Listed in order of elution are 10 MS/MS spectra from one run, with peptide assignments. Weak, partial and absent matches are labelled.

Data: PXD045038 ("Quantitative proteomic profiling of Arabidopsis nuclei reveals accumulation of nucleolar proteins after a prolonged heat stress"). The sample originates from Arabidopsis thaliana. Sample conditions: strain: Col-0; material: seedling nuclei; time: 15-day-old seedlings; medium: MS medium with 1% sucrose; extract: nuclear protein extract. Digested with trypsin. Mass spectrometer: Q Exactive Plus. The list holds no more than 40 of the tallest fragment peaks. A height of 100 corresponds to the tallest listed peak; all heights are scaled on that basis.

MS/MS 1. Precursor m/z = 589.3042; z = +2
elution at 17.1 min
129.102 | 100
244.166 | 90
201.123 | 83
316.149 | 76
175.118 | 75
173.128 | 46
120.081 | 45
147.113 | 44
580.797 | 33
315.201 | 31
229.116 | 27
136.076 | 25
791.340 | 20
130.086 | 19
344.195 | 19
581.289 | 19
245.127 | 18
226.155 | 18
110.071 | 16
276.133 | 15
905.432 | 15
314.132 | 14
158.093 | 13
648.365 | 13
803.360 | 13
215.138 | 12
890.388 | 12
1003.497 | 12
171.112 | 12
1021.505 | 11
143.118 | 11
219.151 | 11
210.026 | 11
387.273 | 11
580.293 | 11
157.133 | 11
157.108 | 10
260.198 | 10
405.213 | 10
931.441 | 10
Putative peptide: RASSMEEVLR, highly likely
Formula: C47H84N16O17S
Mass error: +1.5 ppm
Assigned peaks:
175.118 y1
580.797 precursor-NH3++
791.340 b7
158.093 y1-NH3
1003.497 b9
1021.505 y9
387.273 y3
580.293 precursor-H2O++
157.108 y1-H2O

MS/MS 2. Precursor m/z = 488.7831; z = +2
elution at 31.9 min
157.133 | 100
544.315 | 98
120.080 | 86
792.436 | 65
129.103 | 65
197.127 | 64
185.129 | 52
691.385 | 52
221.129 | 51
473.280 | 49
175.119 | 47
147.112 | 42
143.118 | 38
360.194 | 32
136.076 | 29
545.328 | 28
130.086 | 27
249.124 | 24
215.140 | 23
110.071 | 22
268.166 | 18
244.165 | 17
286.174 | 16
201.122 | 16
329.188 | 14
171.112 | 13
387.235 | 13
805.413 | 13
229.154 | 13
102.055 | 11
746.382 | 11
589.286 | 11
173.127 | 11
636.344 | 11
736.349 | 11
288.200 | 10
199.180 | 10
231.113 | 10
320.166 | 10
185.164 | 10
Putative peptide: ALTFAIANR, almost certain
Formula: C44H73N13O12
Mass error: +1.5 ppm
Assigned peaks:
157.133 a2
544.315 y5
120.080 F immonium
792.436 y7
197.127 internal-LT-H2O
185.129 b2
691.385 y6
221.129 internal-TF-CO
473.280 y4
175.119 y1
360.194 y3
249.124 internal-TF
215.140 internal-LT
268.166 b3-H2O
286.174 b3
231.113 internal-TF-H2O

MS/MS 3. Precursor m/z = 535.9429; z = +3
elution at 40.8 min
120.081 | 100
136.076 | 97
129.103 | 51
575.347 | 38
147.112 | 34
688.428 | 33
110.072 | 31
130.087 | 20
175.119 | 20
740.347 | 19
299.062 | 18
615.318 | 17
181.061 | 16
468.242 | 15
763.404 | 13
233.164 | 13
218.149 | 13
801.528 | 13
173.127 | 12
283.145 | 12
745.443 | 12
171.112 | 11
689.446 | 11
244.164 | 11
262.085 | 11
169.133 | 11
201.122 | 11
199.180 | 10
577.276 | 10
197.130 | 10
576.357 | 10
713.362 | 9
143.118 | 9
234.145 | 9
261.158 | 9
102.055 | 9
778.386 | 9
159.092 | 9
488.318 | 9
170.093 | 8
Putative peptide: NM(+15.99)YDQHLLSSILR, almost certain
Formula: C69H112N20O22S
Mass error: +5.5 ppm
Assigned peaks:
136.076 Y immonium
575.347 y5
688.428 y6
110.072 H immonium
175.119 y1
801.528 y7
262.085 b2
488.318 y4

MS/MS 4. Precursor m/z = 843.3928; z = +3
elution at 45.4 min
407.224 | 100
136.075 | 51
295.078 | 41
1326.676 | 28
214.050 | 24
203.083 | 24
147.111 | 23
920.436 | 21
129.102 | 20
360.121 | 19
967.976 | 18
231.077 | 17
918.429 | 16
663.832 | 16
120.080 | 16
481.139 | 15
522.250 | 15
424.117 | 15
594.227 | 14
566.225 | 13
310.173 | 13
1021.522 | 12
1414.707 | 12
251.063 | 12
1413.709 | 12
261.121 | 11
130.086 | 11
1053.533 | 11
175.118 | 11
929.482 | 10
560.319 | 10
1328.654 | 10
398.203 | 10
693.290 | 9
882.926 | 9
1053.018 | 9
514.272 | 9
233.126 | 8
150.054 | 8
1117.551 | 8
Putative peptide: M(+15.99)M(+15.99)EGIVATSYSPGDKFFIDPYK, almost certain
Formula: C115H170N24O36S2
Mass error: -3.4 ppm
Assigned peaks:
407.224 y3
136.075 Y immonium
295.078 b2
1326.676 y11
147.111 y1
129.102 y1-H2O
360.121 b3-CH4SO
967.976 y17++
231.077 b2-CH4SO
918.429 y16++
663.832 y11++
120.080 F immonium
481.139 b4
522.250 y4
424.117 b3
594.227 b5
566.225 a5
310.173 y2
1414.707 y12 isotope
1413.709 y12
261.121 internal-PY
130.086 y1-NH3
929.482 y7
398.203 internal-PGDK
693.290 b6
882.926 y15++
1053.018 y19++
233.126 internal-PY-CO
1117.551 y20++

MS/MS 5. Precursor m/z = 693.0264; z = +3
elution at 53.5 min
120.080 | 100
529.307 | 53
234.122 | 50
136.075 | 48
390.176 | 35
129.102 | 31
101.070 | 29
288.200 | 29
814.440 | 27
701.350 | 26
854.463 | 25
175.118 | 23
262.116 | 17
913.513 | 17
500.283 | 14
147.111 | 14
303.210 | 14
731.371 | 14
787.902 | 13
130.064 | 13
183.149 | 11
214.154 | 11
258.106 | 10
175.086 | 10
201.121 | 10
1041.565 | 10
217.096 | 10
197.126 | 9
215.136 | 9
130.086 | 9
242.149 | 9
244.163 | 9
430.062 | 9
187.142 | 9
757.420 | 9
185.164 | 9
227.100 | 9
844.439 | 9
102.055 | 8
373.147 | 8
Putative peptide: NFQILGEAYQVLGDPEKR, almost certain
Formula: C93H145N25O29
Mass error: -3.2 ppm
Protein's organism: Arabidopsis thaliana
Assigned peaks:
120.080 F immonium
529.307 y4
234.122 a2
136.075 Y immonium
390.176 b3
101.070 Q immonium
814.440 y7
701.350 y6
175.118 y1
262.116 b2
913.513 y8
303.210 y2
731.371 y13++
787.902 y14++
214.154 internal-QI-CO
258.106 internal-GEA
1041.565 y9
242.149 internal-QI
227.100 internal-PE
844.439 y15++
102.055 E immonium
373.147 b3-NH3

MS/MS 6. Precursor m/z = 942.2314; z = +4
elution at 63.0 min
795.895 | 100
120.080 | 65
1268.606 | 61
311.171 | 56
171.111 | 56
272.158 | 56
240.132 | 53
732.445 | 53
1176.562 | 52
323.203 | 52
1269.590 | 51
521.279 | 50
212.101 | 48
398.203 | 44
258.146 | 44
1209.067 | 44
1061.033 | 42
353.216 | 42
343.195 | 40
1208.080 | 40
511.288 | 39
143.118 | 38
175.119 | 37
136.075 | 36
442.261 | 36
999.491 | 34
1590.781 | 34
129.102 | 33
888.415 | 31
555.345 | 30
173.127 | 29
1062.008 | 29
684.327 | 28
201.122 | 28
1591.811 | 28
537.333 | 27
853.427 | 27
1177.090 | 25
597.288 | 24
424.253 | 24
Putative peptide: VASIALSPNVSAQIFM(+15.99)GLM(+15.99)VNPPKPGDISYDQFAR, highly likely
Formula: C168H265N43O51S2
Mass error: +1.6 ppm
Protein's organism: Arabidopsis thaliana
Assigned peaks:
795.895 y14++
120.080 F immonium
1268.606 y11
311.171 internal-PNV
171.111 b2
272.158 internal-ASI
240.132 b3-H2O
521.279 y4
212.101 internal-PN
398.203 internal-SPNV
258.146 b3
1061.033 y19++
353.216 b4-H2O
343.195 internal-ASIA
1208.080 y21++
143.118 a2
175.119 y1
136.075 Y immonium
442.261 b5
999.491 y8
1590.781 y14
555.345 b6
173.127 internal-SI-CO
201.122 internal-SI
537.333 b6-H2O
424.253 b5-H2O

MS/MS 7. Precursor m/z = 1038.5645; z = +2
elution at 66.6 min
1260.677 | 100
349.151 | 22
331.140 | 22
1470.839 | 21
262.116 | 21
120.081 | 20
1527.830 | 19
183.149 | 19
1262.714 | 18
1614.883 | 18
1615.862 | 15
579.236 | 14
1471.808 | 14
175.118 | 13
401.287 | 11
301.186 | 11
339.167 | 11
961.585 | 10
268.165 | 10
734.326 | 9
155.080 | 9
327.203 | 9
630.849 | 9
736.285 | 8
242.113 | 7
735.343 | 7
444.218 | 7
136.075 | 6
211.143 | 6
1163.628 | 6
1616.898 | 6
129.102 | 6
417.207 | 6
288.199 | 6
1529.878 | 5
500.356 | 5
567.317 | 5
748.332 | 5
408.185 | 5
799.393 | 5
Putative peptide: FNSLSGPIPSDFSNLVLLR, almost certain
Formula: C95H150N24O28
Mass error: +4.5 ppm
Assigned peaks:
1260.677 y11
349.151 b3
331.140 b3-H2O
1470.839 y13
262.116 b2
120.081 F immonium
1527.830 y14
183.149 internal-PI-CO
1614.883 y15
175.118 y1
401.287 y3
961.585 y8
268.165 internal-GPI
155.080 internal-GP
327.203 internal-NLV
630.849 y11++
242.113 internal-SGP
444.218 b4-H2O
211.143 internal-PI
1163.628 y10
288.199 y2
500.356 y4
799.393 b8-NH3

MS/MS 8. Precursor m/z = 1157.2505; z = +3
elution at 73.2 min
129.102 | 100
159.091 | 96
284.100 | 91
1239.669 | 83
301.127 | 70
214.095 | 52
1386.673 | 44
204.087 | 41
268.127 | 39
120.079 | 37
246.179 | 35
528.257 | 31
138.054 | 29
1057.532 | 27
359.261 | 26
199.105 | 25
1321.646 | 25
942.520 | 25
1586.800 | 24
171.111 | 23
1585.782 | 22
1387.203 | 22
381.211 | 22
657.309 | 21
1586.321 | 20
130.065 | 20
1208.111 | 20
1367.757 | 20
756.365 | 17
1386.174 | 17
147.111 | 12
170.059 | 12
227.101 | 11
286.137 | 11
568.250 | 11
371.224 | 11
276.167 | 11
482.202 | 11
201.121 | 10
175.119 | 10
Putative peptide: WNPTSIEEVDENEVEALFKPLSPEVEELKV, about even
Assigned peaks:
159.091 W immonium
284.100 b2-NH3
1239.669 y11
301.127 b2
1386.673 y24++ isotope
268.127 internal-PTS-H2O
120.079 F immonium
246.179 y2
528.257 internal-PTSIE
359.261 y3
199.105 internal-PT
1321.646 y23++
942.520 y8
171.111 internal-PT-CO
1367.757 y12
1386.174 y24++
227.101 internal-PE
286.137 internal-PTS
568.250 b5-H2O
371.224 internal-ELK
276.167 internal-FK
482.202 b4-NH3
201.121 internal-SI

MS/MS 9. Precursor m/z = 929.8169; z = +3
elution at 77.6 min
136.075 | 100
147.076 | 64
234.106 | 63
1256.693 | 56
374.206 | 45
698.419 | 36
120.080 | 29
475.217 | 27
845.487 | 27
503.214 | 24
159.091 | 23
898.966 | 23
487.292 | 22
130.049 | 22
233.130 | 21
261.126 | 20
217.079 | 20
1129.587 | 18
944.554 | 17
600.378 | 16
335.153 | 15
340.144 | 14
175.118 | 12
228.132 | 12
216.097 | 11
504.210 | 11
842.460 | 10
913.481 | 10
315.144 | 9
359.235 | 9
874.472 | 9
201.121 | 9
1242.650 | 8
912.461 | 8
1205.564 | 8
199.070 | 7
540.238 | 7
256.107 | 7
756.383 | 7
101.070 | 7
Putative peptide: M(+15.99)IILLNQATDIINLWQQSGGNLTSQ, highly likely
Formula: C121H199N33O40S
Mass error: +0.6 ppm
Assigned peaks:
147.076 y1
234.106 y2
374.206 b3
159.091 W immonium
487.292 b4
130.049 y1-NH3
233.130 a2
261.126 b2
217.079 y2-NH3
1129.587 b10
600.378 b5
335.153 y3
228.132 internal-LN
216.097 y2-H2O
315.144 internal-WQ
1205.564 y11
101.070 Q immonium

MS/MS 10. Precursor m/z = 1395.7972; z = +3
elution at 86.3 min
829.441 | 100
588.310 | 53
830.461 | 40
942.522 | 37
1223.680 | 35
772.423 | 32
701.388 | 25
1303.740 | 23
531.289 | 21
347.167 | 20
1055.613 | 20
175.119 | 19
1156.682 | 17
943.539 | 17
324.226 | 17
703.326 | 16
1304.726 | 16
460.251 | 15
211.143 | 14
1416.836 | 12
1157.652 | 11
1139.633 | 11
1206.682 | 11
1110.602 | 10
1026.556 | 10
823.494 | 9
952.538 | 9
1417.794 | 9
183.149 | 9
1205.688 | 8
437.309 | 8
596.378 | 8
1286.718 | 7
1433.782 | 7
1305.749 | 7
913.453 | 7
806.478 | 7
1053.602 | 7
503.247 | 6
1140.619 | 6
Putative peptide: GILAQLNLETGIPIYEAEPLLLFFILFTLLGAIGALGDR, almost certain
Formula: C200H318N44O53
Mass error: +3.7 ppm
Assigned peaks:
829.441 y9
588.310 y6
830.461 y16-NH3++
942.522 y10
1223.680 b12
772.423 y8
701.388 y7
1303.740 y13
531.289 y5
347.167 y3
1055.613 y11
175.119 y1
1156.682 y12
324.226 internal-IPI
703.326 internal-PIYEAE
460.251 y4
211.143 internal-IP
1416.836 y14
1139.633 y12-NH3
1206.682 b12-NH3
1110.602 b11
823.494 b8
952.538 b9
183.149 internal-IP-CO
1205.688 b12-H2O
437.309 internal-PLLL
596.378 b6
1286.718 y13-NH3
806.478 b8-NH3
1053.602 b10
503.247 internal-PIYE